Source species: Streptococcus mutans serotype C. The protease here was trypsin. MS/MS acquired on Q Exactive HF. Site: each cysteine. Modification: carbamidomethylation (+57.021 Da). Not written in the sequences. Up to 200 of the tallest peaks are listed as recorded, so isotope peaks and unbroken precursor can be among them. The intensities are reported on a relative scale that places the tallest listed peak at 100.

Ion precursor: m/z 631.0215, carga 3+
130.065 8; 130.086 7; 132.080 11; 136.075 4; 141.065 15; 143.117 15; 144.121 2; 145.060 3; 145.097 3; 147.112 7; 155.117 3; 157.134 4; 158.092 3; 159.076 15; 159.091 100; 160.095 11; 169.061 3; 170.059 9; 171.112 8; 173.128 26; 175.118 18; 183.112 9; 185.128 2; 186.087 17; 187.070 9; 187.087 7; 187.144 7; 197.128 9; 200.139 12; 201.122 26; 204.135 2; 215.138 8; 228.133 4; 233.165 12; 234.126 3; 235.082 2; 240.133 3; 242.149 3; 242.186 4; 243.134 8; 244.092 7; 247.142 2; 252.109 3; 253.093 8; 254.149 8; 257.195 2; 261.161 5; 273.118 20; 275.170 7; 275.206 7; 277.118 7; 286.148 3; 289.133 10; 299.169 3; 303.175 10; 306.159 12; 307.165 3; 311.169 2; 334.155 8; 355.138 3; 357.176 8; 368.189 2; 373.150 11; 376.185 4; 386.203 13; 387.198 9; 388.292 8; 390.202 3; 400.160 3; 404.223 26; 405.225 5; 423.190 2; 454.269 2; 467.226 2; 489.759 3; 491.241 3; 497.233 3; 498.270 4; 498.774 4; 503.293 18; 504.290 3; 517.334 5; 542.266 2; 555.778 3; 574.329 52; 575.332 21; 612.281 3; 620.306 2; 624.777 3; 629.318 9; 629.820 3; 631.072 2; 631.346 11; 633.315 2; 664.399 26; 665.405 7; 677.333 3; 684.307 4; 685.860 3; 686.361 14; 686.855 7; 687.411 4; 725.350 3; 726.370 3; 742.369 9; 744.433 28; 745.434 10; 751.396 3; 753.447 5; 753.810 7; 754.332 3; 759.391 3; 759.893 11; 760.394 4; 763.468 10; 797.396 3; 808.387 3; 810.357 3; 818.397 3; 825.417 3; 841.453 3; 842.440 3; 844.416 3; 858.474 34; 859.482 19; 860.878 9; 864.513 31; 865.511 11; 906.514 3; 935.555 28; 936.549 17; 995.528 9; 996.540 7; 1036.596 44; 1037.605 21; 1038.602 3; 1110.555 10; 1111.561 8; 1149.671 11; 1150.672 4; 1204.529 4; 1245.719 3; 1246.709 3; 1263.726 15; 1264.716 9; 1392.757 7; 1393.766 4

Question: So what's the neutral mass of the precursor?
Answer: A neutral mass of 1890.043 Da follows from (m/z − 1.00728) × 3.

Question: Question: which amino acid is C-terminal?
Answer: It is lysine (K).

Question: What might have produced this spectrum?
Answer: LSGQLENLTATVFELKK (confident)

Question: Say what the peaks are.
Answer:
y1-NH3+: 130.086
y1+: 147.112
a2+: 173.128
b2-H2O+: 183.112
b2+: 201.122
b3-H2O+: 240.133
y2-H2O+: 257.195
SGQ internal: 273.118
y2+: 275.206
GQL internal: 299.169
LEN internal: 357.176
b4-H2O+: 368.189
VFE internal: 376.185
b4+: 386.203
y3+: 388.292
FEL internal: 390.202
y4+: 517.334
y5+: 664.399
y5+ isotope: 665.405
b7-NH3+: 725.350
b7+: 742.369
y13-H2O++: 744.433
y6+: 763.468
y7+: 864.513
y7+ isotope: 865.511
y8+: 935.555
y9+: 1036.596
y9+ isotope: 1037.605
y9+ 2nd isotope: 1038.602
b11-H2O+: 1110.555
b11-H2O+ isotope: 1111.561
y10+: 1149.671
y10+ isotope: 1150.672
y11-H2O+: 1245.719
y11-NH3+: 1246.709
y11+: 1263.726
y12+: 1392.757
y12+ isotope: 1393.766
Likely also present: GEWFLFDHNGIAVTGAR, 3+, precursor 630.65. Ions: y1+ 175.118, b2+ 187.070, y3+ 303.175, b3+ 373.150, y4+ 404.223, y5+ 503.293, y6+ 574.329, y7+ 687.411, y9+ 858.474, y10+ 995.528